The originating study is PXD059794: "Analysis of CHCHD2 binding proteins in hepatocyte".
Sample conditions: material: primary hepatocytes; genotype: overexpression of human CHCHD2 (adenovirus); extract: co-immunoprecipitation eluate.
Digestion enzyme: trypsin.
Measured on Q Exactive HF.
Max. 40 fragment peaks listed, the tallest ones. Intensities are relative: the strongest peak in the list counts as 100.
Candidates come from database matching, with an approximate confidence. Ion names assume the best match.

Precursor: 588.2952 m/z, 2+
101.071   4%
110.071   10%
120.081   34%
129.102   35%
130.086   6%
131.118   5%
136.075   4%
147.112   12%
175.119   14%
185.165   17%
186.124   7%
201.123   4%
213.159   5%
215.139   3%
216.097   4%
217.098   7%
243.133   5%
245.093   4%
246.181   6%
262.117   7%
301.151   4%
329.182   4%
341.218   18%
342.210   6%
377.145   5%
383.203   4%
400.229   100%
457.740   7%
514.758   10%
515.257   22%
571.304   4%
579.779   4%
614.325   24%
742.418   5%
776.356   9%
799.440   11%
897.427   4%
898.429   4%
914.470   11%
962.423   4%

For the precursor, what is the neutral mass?
By the relation M = (m/z − 1.00728) × 2, M is 1174.576 Da.

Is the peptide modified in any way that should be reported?
Modifications to report: none.

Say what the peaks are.
ion	m/z
Imm-F	120.081
y(1)	175.119
internal GK	186.124
b(2)-17	245.093
b(2)	262.117
internal DGK	301.151
b(3)	377.145
y(4)-17	383.203
y(4)	400.229
y(9)^2+	457.740
y(10)^2+	514.758
y(5)	515.257
precursor-17^2+	579.779
y(6)	614.325
y(7)	742.418
b(7)	776.356
y(8)	799.440
y(9)	914.470

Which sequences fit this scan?
FNDGKVDPAGR (confidence 99%)

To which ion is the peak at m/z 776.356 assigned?
m/z 776.356 = b(7); the first 7 residues (FNDGKVD), charge 1+.

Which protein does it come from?
Regucalcin (Rgn, Q64374), residues 102 to 112.

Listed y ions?
y1, y4, y5, y6, y7, y8, y9 and y10.

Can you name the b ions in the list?
b2, b3 and b7.